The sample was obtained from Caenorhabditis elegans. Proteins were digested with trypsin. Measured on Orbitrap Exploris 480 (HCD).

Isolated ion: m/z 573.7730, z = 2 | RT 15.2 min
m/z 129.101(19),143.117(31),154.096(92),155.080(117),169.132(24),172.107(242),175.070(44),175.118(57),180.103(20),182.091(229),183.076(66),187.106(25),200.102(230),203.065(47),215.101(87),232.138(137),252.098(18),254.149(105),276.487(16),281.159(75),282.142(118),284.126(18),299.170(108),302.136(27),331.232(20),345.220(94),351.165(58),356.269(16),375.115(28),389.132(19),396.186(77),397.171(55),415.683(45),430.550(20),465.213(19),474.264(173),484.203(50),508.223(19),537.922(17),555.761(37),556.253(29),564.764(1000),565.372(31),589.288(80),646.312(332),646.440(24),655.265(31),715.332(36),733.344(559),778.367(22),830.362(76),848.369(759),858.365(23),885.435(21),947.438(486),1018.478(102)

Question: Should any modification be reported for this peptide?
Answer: No, none to report.

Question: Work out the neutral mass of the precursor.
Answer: The calculation (m/z − 1.00728) × 2 returns 1145.531 Da.

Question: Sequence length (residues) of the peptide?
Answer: The peptide is 11 residues long.

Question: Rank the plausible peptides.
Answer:
1) QAVDSGDEIGR	firm, 99%

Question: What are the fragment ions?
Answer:
mz,ion
175.118,y(1)
232.138,y(2)
345.220,y(3)
474.264,y(4)
589.288,y(5)
646.312,y(6)
733.344,y(7)
848.369,y(8)
947.438,y(9)
1018.478,y(10)
200.102,b(2)
299.170,b(3)
715.332,y(7)-H2O
830.362,y(8)-H2O
415.683,y(8)-H2O++
465.213,y(9)-H2O++
182.091,b(2)-H2O
183.076,b(2)-NH3
281.159,b(3)-H2O
282.142,b(3)-NH3
396.186,b(4)-H2O
397.171,b(4)-NH3
484.203,b(5)-NH3
655.265,b(7)-H2O
172.107,a(2)
564.764,precursor-H2O++
175.070,DS-CO internal
187.106,VD-CO internal
203.065,DS internal
215.101,VD internal
375.115,DSGD internal

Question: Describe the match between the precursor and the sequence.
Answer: From the calculated m/z, 573.7729, an error of +0.1 ppm follows.